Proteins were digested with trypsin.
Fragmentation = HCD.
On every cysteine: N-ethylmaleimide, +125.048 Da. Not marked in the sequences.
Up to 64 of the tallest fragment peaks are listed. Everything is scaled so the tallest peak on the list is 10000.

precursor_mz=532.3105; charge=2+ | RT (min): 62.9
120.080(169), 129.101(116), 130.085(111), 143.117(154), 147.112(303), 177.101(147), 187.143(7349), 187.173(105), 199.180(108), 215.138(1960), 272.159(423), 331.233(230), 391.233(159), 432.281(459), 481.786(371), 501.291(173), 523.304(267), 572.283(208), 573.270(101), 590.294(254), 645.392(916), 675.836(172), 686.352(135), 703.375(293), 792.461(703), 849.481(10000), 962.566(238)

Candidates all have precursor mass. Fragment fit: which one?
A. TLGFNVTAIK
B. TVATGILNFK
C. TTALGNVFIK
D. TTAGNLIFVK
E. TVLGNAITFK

Option A: TLGFNVTAIK.

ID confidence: 99%
Ion assignments:
| m/z | ion |
|---|---|
| 120.080 | F immonium |
| 129.101 | y1-H2O |
| 130.085 | y1-NH3 |
| 147.112 | y1 |
| 187.143 | a2 |
| 215.138 | b2 |
| 272.159 | b3 |
| 331.233 | y3 |
| 432.281 | y4 |
| 481.786 | y9++ |
| 523.304 | precursor-H2O++ |
| 645.392 | y6 |
| 792.461 | y7 |
| 849.481 | y8 |
| 962.566 | y9 |